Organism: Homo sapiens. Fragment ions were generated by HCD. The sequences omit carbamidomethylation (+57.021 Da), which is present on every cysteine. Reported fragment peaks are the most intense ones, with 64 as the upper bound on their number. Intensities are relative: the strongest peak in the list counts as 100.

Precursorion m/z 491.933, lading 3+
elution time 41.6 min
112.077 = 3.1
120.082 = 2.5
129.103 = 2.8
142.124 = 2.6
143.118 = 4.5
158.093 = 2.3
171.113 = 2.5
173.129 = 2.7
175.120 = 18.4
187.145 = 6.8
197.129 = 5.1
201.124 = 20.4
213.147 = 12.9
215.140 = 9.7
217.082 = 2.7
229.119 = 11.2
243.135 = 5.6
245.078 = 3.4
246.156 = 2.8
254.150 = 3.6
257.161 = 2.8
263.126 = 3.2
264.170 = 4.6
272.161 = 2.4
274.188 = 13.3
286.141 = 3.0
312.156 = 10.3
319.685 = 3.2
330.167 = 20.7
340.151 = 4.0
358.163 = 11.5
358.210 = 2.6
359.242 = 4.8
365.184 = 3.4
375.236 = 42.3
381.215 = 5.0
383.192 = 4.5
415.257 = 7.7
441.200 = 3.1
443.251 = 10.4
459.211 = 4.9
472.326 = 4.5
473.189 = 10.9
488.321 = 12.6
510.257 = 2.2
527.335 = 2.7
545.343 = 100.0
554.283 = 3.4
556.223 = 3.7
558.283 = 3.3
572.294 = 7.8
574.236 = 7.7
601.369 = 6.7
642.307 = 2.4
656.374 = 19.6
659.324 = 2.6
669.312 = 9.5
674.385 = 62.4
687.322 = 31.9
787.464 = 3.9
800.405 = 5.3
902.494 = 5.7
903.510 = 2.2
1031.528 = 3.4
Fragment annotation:
545.343 → y5
674.385 → y6
375.236 → y3
687.322 → b6
330.167 → b3
201.124 → TV internal
656.374 → y6-H2O
175.120 → y1
274.188 → y2
488.321 → y4
358.163 → DLE internal
229.119 → DL internal
473.189 → DLED internal
443.251 → b4
312.156 → b3-H2O
215.140 → b2
669.312 → b6-H2O
572.294 → b5
415.257 → a4
187.145 → a2
902.494 → y8
243.135 → LE internal
800.405 → b7
197.129 → b2-H2O
459.211 → TDLE internal
264.170 → y5-H2O++
143.118 → GL-CO internal
340.151 → DLE-H2O internal
787.464 → y7
254.150 → GLT-H2O internal
554.283 → b5-H2O
245.078 → ED internal
257.161 → y2-NH3
173.129 → TV-CO internal
527.335 → y5-H2O
217.082 → TD internal
659.324 → a6
358.210 → y3-NH3
171.113 → GL internal
272.161 → GLT internal
158.093 → y1-NH3
Possible peptides: {"LTDLEDIEGLTVR": "99%"}
Modifications: none | Chemical formula: C63H108N16O24 | Matched intensity: 85% | Observed mass: 1472.777 Da